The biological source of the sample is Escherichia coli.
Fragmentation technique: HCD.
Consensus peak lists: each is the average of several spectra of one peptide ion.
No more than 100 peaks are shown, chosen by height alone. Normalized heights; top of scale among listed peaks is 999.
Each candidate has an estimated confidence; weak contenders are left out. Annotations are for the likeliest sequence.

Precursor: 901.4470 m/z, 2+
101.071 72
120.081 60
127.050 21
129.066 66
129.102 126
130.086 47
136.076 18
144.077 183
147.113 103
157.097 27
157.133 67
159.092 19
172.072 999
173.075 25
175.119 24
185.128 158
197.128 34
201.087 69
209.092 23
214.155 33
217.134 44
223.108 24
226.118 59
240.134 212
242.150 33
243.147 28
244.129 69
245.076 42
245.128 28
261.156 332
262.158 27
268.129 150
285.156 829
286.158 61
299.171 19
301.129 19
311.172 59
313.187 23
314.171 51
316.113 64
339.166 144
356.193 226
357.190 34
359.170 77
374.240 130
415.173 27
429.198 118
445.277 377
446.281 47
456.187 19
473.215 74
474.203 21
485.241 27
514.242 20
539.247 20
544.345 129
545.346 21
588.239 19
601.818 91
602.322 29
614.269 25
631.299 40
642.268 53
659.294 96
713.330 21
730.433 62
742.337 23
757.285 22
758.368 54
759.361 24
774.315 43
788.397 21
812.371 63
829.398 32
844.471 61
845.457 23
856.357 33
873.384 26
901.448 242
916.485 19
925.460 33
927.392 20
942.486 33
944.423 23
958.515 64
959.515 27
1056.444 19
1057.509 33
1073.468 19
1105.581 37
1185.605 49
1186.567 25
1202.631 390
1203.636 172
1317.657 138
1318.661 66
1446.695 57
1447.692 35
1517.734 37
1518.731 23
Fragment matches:
ion	m/z
immonium Q	101.07
immonium F	120.08
y1-H2O	129.10
y1-NH3	130.09
a1	144.08
y1	147.11
int(LA-CO)	157.13
immonium W	159.09
b1	172.07
b1 13C	173.08
int(LA)	185.13
int(AE)	201.09
int(PF-CO)	217.13
y2-H2O	243.15
y2-NH3	244.13
int(ED)	245.08
int(PF)	245.13
y2	261.16
y2 13C	262.16
b2-NH3	268.13
b2	285.16
int(WV)	286.16
int(ALN)	299.17
int(NW)	301.13
int(LAE)	314.17
int(AED)	316.11
b3-NH3	339.17
b3	356.19
int(WVA)	357.19
int(PFN)	359.17
y3	374.24
int(NNW)	415.17
int(LAED)	429.20
y4	445.28
y4 13C	446.28
int(PFNN)	473.22
int(DPFN)	474.20
int(NNWV)	514.24
y5	544.35
y5 13C	545.35
y10++	601.82
y10++ 13C	602.32
int(PFNNW)	659.29
int(PFNNWV)	758.37
int(PFNNWV) 13C	759.36
y7	844.47
parent++	901.45
y8	958.52
y8 13C	959.52
y9	1105.58
y10-NH3	1185.61
y10	1202.63
y10 13C	1203.64
y11	1317.66
y11 13C	1318.66
y12	1446.70
y12 13C	1447.69
y13	1517.73
y13 13C	1518.73
Plausible peptides:
- (carb)-QLAEDPFNNWVALNK	99%
Chemical formula: C81H120N22O25; Matched intensity: 82%; Bond coverage: 13 of 14; Protein: Small ribosomal subunit protein bS1 (rpsA, P0AG67)